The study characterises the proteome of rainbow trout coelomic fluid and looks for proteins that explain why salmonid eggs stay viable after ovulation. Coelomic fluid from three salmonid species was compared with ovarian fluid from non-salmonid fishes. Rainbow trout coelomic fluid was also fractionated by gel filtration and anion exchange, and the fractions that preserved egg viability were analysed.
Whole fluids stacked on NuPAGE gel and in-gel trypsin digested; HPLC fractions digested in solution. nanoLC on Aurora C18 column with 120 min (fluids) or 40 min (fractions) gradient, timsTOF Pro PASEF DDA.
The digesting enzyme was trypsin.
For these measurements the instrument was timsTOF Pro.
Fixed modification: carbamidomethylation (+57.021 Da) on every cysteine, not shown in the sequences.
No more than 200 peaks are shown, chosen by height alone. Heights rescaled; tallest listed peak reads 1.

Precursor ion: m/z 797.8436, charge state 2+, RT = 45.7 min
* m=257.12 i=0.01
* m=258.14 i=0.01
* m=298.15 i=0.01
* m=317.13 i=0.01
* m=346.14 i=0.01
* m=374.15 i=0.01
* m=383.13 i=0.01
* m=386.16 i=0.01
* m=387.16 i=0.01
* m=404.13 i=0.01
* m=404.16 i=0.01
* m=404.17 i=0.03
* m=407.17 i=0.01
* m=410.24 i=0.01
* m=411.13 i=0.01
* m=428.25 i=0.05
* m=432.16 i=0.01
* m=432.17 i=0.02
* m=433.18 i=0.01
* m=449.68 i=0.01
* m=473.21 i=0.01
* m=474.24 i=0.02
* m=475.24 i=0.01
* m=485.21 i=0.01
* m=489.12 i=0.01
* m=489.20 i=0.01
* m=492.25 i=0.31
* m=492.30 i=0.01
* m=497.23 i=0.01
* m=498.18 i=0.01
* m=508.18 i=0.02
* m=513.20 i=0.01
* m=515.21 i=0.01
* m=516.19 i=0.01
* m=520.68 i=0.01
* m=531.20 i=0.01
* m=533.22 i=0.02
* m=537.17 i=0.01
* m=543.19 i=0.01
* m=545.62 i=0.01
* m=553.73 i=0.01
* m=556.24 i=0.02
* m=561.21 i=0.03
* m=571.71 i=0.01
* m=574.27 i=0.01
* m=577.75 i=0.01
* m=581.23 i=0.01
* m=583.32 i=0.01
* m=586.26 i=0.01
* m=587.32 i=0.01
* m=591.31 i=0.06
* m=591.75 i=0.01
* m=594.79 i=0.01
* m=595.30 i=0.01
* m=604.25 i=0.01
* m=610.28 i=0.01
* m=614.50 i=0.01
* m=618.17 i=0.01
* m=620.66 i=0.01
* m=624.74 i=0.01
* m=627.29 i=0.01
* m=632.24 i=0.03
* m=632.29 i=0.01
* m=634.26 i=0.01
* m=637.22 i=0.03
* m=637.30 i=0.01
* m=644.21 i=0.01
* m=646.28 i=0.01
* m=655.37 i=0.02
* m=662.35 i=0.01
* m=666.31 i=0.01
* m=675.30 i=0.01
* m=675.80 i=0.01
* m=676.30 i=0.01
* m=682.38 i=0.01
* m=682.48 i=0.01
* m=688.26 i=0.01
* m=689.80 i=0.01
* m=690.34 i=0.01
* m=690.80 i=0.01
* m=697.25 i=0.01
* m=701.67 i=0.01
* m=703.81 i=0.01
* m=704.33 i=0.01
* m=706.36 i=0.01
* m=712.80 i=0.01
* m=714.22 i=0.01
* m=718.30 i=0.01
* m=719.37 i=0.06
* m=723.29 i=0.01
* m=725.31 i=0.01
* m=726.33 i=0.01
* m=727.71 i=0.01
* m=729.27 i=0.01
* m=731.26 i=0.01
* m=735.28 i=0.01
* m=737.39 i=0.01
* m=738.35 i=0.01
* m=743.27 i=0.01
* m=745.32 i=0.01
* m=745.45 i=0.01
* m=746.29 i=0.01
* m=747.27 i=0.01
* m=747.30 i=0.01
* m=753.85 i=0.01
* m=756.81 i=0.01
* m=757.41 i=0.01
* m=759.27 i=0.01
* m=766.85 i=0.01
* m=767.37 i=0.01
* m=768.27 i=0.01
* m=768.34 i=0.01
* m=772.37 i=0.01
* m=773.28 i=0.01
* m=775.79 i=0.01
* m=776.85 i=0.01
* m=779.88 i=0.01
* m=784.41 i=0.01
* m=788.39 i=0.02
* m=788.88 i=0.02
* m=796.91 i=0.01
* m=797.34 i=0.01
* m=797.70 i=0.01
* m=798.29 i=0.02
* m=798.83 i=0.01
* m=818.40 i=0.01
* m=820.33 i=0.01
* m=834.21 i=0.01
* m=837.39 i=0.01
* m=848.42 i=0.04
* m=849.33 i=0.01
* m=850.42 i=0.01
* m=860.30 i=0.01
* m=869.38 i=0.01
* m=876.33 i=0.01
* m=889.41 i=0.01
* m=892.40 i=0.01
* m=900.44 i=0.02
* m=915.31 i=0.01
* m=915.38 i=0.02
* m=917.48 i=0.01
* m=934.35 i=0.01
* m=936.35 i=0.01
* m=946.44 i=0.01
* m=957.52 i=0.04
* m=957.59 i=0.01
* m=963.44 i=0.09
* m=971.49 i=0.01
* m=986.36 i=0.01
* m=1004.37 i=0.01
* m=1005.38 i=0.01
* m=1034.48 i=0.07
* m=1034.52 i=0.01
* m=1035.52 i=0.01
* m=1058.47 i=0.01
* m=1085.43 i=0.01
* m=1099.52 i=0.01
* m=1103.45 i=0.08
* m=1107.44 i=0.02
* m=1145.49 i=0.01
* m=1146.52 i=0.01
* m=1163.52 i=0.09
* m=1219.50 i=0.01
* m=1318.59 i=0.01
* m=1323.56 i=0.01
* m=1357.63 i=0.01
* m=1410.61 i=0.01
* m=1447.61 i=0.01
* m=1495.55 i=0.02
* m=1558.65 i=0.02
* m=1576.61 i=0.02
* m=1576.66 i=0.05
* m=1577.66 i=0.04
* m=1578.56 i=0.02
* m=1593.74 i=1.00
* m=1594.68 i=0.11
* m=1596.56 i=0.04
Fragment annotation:
492.25: y4
591.31: y5 +V
662.35: y6 +A
719.37: y7 +G
848.42: y8 +E
963.44: y9 +D
1034.48: y10 +A
1163.52: y11 +E
675.30: y12(2+) +W
703.81: y13(2+) +G
432.17: b4
561.21: b5 +E
632.24: b6 +A
747.27: b7 +D
1004.37: b10 +EGA
1103.45: b11 +V
428.25: y4-CH4SO
474.24: y4-H2O
655.37: y7-CH4SO
784.41: y8-CH4SO
1099.52: y11-CH4SO
1145.49: y11-H2O
666.31: y12-H2O(2+)
543.19: b5-H2O
729.27: b7-H2O
915.31: b9-H2O
986.36: b10-H2O
1085.43: b11-H2O
404.17: a4
533.22: a5
604.25: a6
1594.68: p
346.14: int. PM[Oxidation]T
387.16: int. WEA
475.24: y4-H2O 13C
675.80: y12(2+) 13C
676.30: y12(2+) 13C2
Best hit: GMGWEADEGAVPM[Oxidation]TK
P(correct): 99%
Mods: oxidation on M13
Molecular formula: C67H103N17O24S2
Calculated mass: 1593.6803 Da
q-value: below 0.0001
Order not shown by the fragments: G1-M2, P12-K15